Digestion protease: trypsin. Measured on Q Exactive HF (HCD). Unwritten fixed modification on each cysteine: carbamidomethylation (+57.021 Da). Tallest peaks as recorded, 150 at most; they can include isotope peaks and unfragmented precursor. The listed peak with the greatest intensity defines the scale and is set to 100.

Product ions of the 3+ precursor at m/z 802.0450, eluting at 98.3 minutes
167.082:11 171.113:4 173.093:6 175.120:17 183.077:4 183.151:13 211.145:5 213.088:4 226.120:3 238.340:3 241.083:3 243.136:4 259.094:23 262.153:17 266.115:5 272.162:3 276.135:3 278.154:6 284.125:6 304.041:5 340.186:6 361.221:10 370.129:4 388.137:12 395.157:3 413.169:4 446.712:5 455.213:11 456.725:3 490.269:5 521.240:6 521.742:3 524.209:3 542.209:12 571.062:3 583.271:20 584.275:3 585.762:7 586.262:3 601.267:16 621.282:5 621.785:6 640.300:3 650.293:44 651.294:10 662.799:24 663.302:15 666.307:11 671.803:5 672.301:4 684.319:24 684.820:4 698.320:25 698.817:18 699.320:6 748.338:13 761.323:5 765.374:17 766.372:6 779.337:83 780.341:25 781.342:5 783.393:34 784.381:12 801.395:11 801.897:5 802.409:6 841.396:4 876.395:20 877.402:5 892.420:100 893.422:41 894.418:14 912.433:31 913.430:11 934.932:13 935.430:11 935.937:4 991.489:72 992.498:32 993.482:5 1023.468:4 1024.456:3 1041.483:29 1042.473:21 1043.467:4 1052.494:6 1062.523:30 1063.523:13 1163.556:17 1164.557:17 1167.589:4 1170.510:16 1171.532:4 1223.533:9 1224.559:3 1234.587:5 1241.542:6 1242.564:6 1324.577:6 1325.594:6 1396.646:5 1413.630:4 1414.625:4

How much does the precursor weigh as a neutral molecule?
In daltons, 2403.113, from (m/z − 1.00728) × 3.

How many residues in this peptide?
21 residues.

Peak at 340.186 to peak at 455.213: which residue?
Subtraction gives 115.027, which matches the residue mass of aspartate (D) (115.027).

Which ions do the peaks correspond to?
175.120 is y1, 262.153 is y2, 361.221 is y3, 490.269 is y4, 650.293 is y5, 779.337 is y6, 892.420 is y7, 446.712 is y7^2, 991.489 is y8, 1062.523 is y9, 1163.556 is y10, 1234.587 is y11, 211.145 is b2, 340.186 is b3, 455.213 is b4, 583.271 is b5, 684.319 is b6, 783.393 is b7, 912.433 is b8, 1041.483 is b9, 1170.510 is b10, 1241.542 is b11, 1413.630 is b13, 761.323 is y6-H2O, 666.307 is b6-H2O, 765.374 is b7-H2O, 1023.468 is b9-H2O, 1024.456 is b9-NH3, 1223.533 is b11-H2O, 1324.577 is b12-H2O, 1325.594 is b12-NH3, 183.151 is a2, 171.113 is internal-AV, 173.093 is internal-AT, 241.083 is internal-EE-H2O, 243.136 is internal-LE, 259.094 is internal-EE, 272.162 is internal-TAV, 388.137 is internal-EEE, 584.275 is b5 isotope, 651.294 is y5 isotope, 766.372 is b7-H2O isotope, 780.341 is y6 isotope, 781.342 is y6 2nd isotope, 893.422 is y7 isotope, 894.418 is y7 2nd isotope, 913.430 is b8 isotope, 992.498 is y8 isotope, 1063.523 is y9 isotope, 1164.557 is y10 isotope, 1414.625 is b13 isotope

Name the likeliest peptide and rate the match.
PLEDQTVEEEATAVLECEVSR
Estimated confidence: 0.99

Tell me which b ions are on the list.
b2, b3, b4, b5, b6, b7, b8, b9, b10, b11 and b13.